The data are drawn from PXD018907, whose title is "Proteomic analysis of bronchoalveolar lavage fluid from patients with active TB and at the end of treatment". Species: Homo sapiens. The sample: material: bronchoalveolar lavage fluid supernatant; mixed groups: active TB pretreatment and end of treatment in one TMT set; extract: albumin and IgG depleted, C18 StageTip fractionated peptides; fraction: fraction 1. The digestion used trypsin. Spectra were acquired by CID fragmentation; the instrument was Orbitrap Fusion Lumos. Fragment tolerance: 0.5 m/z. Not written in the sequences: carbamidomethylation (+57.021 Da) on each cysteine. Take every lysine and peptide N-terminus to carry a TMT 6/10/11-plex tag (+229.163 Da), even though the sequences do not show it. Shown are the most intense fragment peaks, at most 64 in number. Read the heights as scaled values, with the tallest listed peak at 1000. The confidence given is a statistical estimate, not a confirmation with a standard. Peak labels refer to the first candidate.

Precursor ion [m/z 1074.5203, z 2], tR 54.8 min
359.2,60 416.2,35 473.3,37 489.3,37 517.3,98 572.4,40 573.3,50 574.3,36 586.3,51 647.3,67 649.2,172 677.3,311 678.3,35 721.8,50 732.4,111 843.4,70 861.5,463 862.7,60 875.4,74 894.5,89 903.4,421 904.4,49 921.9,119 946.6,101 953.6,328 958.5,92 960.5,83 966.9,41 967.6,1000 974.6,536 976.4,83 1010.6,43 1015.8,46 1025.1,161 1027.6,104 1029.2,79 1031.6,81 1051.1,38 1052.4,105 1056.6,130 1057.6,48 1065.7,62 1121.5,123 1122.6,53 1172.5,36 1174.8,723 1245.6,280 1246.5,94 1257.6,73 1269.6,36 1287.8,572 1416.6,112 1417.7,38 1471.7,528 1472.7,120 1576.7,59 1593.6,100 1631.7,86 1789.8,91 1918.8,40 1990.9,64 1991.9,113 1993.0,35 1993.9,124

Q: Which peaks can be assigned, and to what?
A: y3+ +KPV = 572.4; y4+ +C = 732.4; y5+ +E = 861.5; y6+ +D = 976.4; y8+ +PT = 1174.8; y9+ +A = 1245.6; y11+ +PE = 1471.7; y12+ +C = 1631.7; y14+ +GT = 1789.8; b1+ +E = 359.2; b2+ +G = 416.2; b3+ +T = 517.3; b4+ +C = 677.3; b6+ +PE = 903.4; b7+ +A = 974.6; b9+ +PT = 1172.5; b11+ +DE = 1416.6; b12+ +C = 1576.7; b13++ +K = 967.6; y5-H2O+ = 843.4; y6-H2O+ = 958.5; b10-H2O+ = 1269.6; a3+ = 489.3; a4+ = 649.2; a6+ = 875.4; precursor-H2O++ = 1065.7; b4+ isotope = 678.3; b6+ isotope = 904.4; y9+ isotope = 1246.5; b11+ isotope = 1417.7; y11+ isotope = 1472.7

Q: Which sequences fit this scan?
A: EGTCPEAPTDECKPV - 99%

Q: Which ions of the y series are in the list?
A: y3, y4, y5, y6, y8, y9, y11, y12 and y14.

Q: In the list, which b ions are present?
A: b1, b2, b3, b4, b6, b7, b9, b11, b12 and b13.

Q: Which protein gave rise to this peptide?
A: Serotransferrin (TF, P02787), residues 347 to 361.

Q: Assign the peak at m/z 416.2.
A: Peak at m/z 416.2, assigned b2+: the first 2 residues (EG), charge 1+.